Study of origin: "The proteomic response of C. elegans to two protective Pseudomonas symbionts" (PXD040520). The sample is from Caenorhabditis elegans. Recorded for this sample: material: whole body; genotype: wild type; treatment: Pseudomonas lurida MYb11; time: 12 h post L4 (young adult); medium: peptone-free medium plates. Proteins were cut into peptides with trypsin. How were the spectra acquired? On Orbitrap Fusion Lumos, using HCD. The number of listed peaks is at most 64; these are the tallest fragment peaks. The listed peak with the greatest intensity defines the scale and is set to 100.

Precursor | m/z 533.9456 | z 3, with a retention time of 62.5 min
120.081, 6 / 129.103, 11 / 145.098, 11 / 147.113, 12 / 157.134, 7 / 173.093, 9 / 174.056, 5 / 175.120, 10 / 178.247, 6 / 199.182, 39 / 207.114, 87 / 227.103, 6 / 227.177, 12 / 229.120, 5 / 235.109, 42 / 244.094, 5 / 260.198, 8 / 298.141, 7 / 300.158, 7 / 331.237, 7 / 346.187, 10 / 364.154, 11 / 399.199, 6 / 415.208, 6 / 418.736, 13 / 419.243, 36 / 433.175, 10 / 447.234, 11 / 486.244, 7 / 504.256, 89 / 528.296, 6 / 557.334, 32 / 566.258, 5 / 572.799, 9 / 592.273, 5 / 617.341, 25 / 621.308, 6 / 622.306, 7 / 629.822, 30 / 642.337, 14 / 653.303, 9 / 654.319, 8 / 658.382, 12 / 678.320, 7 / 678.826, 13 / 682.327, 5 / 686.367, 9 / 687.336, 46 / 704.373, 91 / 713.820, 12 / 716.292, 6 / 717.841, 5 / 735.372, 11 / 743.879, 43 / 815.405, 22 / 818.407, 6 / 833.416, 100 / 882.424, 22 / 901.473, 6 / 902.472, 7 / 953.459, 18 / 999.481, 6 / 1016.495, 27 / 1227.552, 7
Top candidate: ILDNKDNETPEAIK
Confidence: very strong
Modified residues: none
Chemical formula: C68H114N18O26
Precursor mass error: -0.1 ppm
Cleavages seen: 11 of 13
From protein: Heat shock protein hsp-6 (hsp-6, P11141)
Taxon: Caenorhabditis elegans
Assignments:
y1: 147.11
y2: 260.20
y3: 331.24
y5: 557.33
y6: 658.38
y8: 901.47
y9: 1016.50
y10++: 572.80
y11++: 629.82
y12++: 687.34
y13++: 743.88
b2: 227.18
y1-H2O: 129.10
y11-NH3++: 621.31
y12-NH3++: 678.83
a2: 199.18
int PEA: 298.14
y8 isotope: 902.47
Probably co-isolated: SFESLGTGNR (2+, m/z 534.26): y1 175.12, b2 235.11, y3 346.19, b3 364.15, y4 447.23, y5 504.26, y6 617.34, y7 704.37, y8 833.42